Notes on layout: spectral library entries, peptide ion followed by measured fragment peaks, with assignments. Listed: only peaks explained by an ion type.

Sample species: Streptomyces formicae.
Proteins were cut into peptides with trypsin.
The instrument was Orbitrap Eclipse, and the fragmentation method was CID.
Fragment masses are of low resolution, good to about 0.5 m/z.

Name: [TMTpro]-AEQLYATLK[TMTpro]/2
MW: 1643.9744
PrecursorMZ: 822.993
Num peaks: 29
376.2 27 b1
451.3 82 y1
505.3 27 b2
564.4 41 y2
633.4 56 b3
665.4 67 y3
718.4 17 y4-H2O or a4
736.4 80 y4
737.5 12 y4 13C
746.4 86 b4
747.5 7 b4 13C
813.9 46 prec-H2O^2
881.5 14 y5-H2O or a5
899.6 100 y5
900.7 9 y5 13C
909.5 92 b5
910.4 7 b5 13C
980.5 76 b6
981.6 13 b6 13C
1012.7 49 y6
1063.5 21 b7-H2O
1081.5 57 b7
1122.6 7 y7-H2O
1140.7 37 y7
1166.8 7 a8
1176.6 68 b8-H2O
1194.6 33 b8
1269.7 51 y8
1270.7 8 y8 13C
P(correct): 0.99

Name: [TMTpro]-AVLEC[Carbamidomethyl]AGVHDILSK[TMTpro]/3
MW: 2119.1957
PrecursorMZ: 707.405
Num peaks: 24
434.3 23 y1-NH3
451.3 40 y1
452.3 11 y1 13C
538.3 92 y2
539.3 21 y2 13C
621.3 20 b9^2
651.5 80 y3
652.4 39 y3 13C
679.3 100 b10^2
701.6 50 prec-H2O^3
717.4 10 b4
735.9 81 b11^2
764.5 34 y4
765.5 17 y4 13C
792.4 71 b12^2
826.5 15 b13-H2O^2
835.9 34 b13^2
879.5 47 y5
880.5 32 y5 13C
1005.6 25 b7
1016.6 23 y6
1017.5 18 y6 13C
1104.6 43 b8
1105.6 34 b8 13C
P(correct): 0.99

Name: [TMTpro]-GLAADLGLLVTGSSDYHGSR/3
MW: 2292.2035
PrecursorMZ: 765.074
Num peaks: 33
451.8 89 b7^2
456.2 13 y4
508.5 99 b8^2
533.8 14 y10^2
564.9 62 b9^2
583.3 15 y11^2
614.5 38 b10^2
619.2 18 y5
639.7 8 y12^2
664.9 31 b11^2
684.4 13 b12-H2O^2
724.9 7 y14^2
732.4 38 b5
734.3 13 y6
821.3 19 y7
845.5 10 b6
902.6 70 b7
903.5 12 b7 13C
908.4 21 y8
909.5 7 y8 13C
965.4 78 y9
966.4 27 y9 13C
988.0 18 b17^2
1015.6 41 b8
1066.5 100 y10
1067.4 40 y10 13C
1128.6 19 b9
1129.6 7 b9 13C
1165.5 40 y11
1166.5 17 y11 13C
1227.7 12 b10
1278.5 11 y12
1279.6 10 y12 13C
P(correct): 0.99